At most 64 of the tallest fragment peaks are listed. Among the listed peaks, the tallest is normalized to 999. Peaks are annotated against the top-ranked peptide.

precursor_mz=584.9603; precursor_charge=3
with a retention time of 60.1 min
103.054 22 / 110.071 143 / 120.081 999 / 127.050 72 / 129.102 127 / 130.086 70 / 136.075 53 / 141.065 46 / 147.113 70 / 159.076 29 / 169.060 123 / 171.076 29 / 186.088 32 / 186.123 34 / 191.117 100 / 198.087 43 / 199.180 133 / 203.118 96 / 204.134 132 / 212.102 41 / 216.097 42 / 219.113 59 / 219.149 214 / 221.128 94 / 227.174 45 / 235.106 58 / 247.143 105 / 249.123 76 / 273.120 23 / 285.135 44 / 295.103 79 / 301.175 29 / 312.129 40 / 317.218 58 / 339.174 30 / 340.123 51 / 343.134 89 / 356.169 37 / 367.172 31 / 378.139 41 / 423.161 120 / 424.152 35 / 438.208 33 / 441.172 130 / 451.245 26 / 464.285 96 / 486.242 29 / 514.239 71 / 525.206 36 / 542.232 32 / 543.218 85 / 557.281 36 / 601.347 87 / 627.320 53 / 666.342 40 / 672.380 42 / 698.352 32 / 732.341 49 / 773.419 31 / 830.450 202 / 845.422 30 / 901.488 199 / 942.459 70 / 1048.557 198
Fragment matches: 147.113 -> y1+ +K; 204.134 -> y2+ +G; 317.218 -> y3+ +L; 464.285 -> y4+ +F; 601.347 -> y5+ +H; 301.175 -> y5++; 672.380 -> y6+ +A; 830.450 -> y8+ +GT; 901.488 -> y9+ +A; 451.245 -> y9++; 1048.557 -> y10+ +F; 129.102 -> y1-H2O+; 130.086 -> y1-NH3+; 186.123 -> y2-H2O+; 169.060 -> b2-H2O+; 340.123 -> b4-H2O+; 441.172 -> b5-H2O+; 159.076 -> a2+; 216.097 -> a3+; 191.117 -> int(FA-CO); 219.113 -> int(FA); 219.149 -> int(FV-CO); 221.128 -> int(TF-CO); 247.143 -> int(FV); 249.123 -> int(TF); 273.120 -> int(GNT); 285.135 -> int(HF); 356.169 -> int(AHF); 367.172 -> int(GTAH); 110.071 -> imm(H); 120.081 -> imm(F)
Likeliest peptide: EGGNTFVFAGTAHFLGK
Estimated probability: 99%
Calculated monoisotopic mass: 1751.8631 Da
Mass error: -2.3 ppm
Bond coverage: 9 of 16
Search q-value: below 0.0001
Observed mass: 1751.859 Da
Residues whose order the peaks leave open: E1-V7, G10-T11

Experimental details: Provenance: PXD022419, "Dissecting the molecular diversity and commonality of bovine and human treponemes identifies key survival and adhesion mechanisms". Digestion enzyme: trypsin. Instrument for these spectra: Q Exactive.